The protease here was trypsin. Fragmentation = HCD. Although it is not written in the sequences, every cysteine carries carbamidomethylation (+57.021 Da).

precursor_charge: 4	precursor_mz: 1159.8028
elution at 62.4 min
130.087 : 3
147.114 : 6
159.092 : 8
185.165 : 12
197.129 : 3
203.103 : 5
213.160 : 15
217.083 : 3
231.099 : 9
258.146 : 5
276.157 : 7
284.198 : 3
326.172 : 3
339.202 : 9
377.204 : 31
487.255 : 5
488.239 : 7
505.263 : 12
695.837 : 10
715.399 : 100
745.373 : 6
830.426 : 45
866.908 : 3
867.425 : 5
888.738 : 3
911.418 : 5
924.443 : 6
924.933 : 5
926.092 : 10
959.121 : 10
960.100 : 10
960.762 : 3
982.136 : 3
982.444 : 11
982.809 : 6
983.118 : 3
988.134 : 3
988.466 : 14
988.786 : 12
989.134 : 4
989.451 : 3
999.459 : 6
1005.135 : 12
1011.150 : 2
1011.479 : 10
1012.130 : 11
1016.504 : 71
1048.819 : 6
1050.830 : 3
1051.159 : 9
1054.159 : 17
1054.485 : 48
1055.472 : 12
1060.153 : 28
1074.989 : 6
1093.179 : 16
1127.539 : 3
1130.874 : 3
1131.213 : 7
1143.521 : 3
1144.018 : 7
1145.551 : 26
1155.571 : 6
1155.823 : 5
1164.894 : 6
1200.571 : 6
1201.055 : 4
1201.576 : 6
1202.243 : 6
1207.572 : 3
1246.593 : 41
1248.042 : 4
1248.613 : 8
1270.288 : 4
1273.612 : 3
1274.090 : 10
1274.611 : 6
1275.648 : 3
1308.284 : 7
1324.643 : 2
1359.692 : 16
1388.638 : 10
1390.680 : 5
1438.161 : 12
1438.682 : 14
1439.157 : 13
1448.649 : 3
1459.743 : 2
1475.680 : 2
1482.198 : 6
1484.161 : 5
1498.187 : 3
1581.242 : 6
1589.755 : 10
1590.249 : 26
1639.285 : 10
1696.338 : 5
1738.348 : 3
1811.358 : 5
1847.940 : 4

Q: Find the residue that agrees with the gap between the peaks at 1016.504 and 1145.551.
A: For a gap of 129.047, the match is glutamate (E), with residue mass 129.043.

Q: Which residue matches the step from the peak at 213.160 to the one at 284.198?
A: The spacing comes out at 71.038. That corresponds to alanine (A), residue mass 71.037.

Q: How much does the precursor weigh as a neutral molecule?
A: In daltons, 4635.182, from (m/z − 1.00728) × 4.

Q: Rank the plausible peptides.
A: {"VLAPEHEVREDDVGWDWDHLFTEVSSEVLTEWDPLQTEK": 0.99}

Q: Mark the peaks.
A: [(130.087, "y1-NH3"), (147.114, "y1"), (159.092, "Imm-W"), (185.165, "a2"), (203.103, "int. TE-CO"), (213.160, "b2"), (217.083, "int. SE"), (231.099, "int. TE"), (258.146, "y2-H2O"), (276.157, "y2"), (284.198, "b3"), (326.172, "int. DPL"), (339.202, "int. PLQ"), (377.204, "y3"), (487.255, "y4-H2O"), (488.239, "y4-NH3"), (505.263, "y4"), (695.837, "b12++"), (715.399, "y6"), (745.373, "b13++"), (830.426, "y7"), (866.908, "b15++"), (924.443, "b16++"), (926.092, "b23+++"), (959.121, "b24+++"), (988.134, "b25+++"), (1016.504, "y8"), (1060.153, "b27+++"), (1074.989, "b18++"), (1093.179, "b28+++"), (1127.539, "y9-H2O"), (1130.874, "b29+++"), (1131.213, "b29+++ isotope"), (1143.521, "b19++"), (1144.018, "b19++ isotope"), (1145.551, "y9"), (1207.572, "b31+++"), (1246.593, "y10"), (1273.612, "b21++"), (1275.648, "b11"), (1359.692, "y11"), (1388.638, "b23++"), (1390.680, "b12"), (1438.161, "b24++"), (1639.285, "b28++")]

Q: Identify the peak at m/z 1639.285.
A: m/z 1639.285 represents b28++, namely the first 28 residues (VLAPEHEVREDDVGWDWDHLFTEVSSEV), charge 2+.

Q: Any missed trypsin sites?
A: No cut occurred after R9, so the count is 1.

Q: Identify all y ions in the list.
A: y1, y2, y3, y4, y6, y7, y8, y9, y10 and y11.